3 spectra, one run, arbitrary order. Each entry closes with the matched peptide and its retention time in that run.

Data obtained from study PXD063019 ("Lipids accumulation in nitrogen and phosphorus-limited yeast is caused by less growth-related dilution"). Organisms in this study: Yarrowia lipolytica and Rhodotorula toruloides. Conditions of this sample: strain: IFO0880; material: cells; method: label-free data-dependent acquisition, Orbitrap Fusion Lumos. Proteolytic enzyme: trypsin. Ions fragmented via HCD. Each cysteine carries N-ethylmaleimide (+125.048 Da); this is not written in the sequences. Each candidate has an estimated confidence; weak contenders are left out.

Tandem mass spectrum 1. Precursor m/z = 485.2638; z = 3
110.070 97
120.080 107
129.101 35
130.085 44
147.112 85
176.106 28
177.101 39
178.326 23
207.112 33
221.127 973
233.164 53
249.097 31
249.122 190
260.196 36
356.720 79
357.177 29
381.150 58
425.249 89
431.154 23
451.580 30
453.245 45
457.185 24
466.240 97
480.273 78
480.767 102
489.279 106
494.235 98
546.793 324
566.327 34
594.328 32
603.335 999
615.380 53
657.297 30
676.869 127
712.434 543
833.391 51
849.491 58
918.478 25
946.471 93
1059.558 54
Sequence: TFIDQHPGGAGLIK
Conf.: 0.99
Annotation:
mz,ion
147.11,y_1
260.20,y_2
615.38,y_7
712.43,y_8
356.72,y_8²⁺
849.49,y_9
425.25,y_9²⁺
489.28,y_10²⁺
546.79,y_11²⁺
603.34,y_12²⁺
676.87,y_13²⁺
451.58,y_13³⁺
249.12,b_2
129.10,y_1-H2O
130.09,y_1-NH3
480.77,y_10-NH3²⁺
594.33,y_12-H2O²⁺
221.13,a_2
357.18,internal-IDQ
381.15,internal-DQH
453.25,internal-PGGAGL
494.24,internal-IDQH
110.07,imm(H)
120.08,imm(F)
Recorded at 49.2 min

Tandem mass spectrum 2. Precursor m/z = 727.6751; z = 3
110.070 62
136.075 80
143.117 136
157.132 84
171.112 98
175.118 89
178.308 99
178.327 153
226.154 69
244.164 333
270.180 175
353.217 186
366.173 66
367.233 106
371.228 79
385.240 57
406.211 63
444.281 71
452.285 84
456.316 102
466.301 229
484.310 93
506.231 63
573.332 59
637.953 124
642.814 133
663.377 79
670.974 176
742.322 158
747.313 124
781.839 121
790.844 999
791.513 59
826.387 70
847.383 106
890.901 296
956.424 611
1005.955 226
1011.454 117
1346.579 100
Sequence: GLVMSLPHGYDGQGPEHSSGR
Conf.: 0.99
Annotation:
mz,ion
175.12,y_1
406.21,y_4
826.39,y_8
1011.45,y_10
506.23,y_10²⁺
1346.58,y_13
742.32,y_14²⁺
790.84,y_15²⁺
847.38,y_16²⁺
890.90,y_17²⁺
956.42,y_18²⁺
637.95,y_18³⁺
1005.96,y_19²⁺
670.97,y_19³⁺
171.11,b_2
270.18,b_3
781.84,y_15-H2O²⁺
143.12,a_2
110.07,imm(H)
136.08,imm(Y)
Recorded at 49.3 min

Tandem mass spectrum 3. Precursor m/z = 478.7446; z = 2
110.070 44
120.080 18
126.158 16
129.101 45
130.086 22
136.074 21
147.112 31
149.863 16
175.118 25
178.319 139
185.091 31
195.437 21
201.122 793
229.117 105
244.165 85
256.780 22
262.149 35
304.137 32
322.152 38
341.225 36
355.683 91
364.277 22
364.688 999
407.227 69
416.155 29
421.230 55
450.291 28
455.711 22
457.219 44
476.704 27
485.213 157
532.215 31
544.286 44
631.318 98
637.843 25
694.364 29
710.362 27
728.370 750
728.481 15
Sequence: DLPSHYPK
Conf.: 0.99
Annotation:
mz,ion
147.11,y_1
244.17,y_2
407.23,y_3
544.29,y_4
631.32,y_5
728.37,y_6
364.69,y_6²⁺
421.23,y_7²⁺
229.12,b_2
129.10,y_1-H2O
130.09,y_1-NH3
710.36,y_6-H2O
355.68,y_6-H2O²⁺
201.12,a_2
185.09,internal-PS
304.14,internal-PSH-H2O
322.15,internal-PSH
485.21,internal-PSHY
110.07,imm(H)
136.07,imm(Y)
Recorded at 25.0 min